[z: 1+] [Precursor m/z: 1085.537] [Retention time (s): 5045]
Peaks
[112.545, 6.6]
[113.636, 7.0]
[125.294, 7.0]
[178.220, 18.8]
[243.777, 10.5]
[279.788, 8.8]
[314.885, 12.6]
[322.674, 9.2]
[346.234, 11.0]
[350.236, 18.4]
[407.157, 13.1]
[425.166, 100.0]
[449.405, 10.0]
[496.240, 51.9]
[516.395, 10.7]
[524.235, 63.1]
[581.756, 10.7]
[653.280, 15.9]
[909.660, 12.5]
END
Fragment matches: 346.234 y3 +TLL, 425.166 b4, 524.235 b5 +V, 653.280 b6 +E, 496.240 a5
Proposed sequence: [Gln->pyro-Glu]-QPTDVESTLL - fairly confident
Mods: cyclisation to pyroglutamate on the N-terminus
Calculated monoisotopic mass: 1084.5288 Da
Backbone bonds with an ion: 4 of 9
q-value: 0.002
Protein: Cytospin-A (SPECC1L, Q69YQ0)
Position in protein: 235-244
Organism: Homo sapiens

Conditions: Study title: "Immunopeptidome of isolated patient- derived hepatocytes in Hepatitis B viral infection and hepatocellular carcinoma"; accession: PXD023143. The material is from Homo sapiens. Sample conditions: extract: HLA-I bound peptides (immunoprecipitation). Digestion protocol: none (no protease). Fragmentation by HCD; spectra measured on Orbitrap Fusion Lumos.